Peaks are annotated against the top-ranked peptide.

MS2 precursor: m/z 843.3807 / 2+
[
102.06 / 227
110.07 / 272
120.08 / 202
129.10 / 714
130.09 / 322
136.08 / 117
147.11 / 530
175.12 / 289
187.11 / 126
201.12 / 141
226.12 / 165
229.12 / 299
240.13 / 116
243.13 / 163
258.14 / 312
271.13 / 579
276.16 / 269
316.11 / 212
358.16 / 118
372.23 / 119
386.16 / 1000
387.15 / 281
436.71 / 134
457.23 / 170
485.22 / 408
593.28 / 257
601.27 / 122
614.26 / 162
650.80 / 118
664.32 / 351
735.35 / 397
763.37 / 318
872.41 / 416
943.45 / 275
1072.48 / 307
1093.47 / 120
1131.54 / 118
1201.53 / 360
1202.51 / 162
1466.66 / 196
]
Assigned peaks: 147.11 y1 +K, 276.16 y2 +E, 593.28 y5 +STE, 664.32 y6 +A, 735.35 y7 +A, 872.41 y8 +H, 436.71 y8++, 943.45 y9 +A, 1072.48 y10 +E, 1201.53 y11 +E, 601.27 y11++, 650.80 y12++ +V, 271.13 b2 +(fo)-EL, 386.16 b3 +D, 485.22 b4 +V, 614.26 b5 +E, 129.10 y1-H2O, 130.09 y1-NH3, 258.14 y2-H2O, 243.13 a2, 358.16 a3, 457.23 a4, 201.12 int(LD-CO), 229.12 int(LD), 102.06 imm. E, 110.07 imm. H
Match: (fo)-ELDVEEAHAASTEEK
P(correct): 90%
Precursor error: +2.4 ppm; Share of listed intensity explained: 77%; Backbone bonds with an ion: 11 of 14; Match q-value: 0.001; Species: Homo sapiens

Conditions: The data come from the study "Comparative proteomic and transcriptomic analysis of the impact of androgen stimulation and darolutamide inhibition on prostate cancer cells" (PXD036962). The sample was taken from Homo sapiens. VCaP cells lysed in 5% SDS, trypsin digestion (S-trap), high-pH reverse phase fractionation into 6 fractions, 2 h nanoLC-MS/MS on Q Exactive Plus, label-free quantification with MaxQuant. Recorded for this sample: strain: VCaP; material: prostate cancer cell line. The enzyme used for digestion was trypsin. Spectra from Q Exactive Plus, fragmentation method HCD.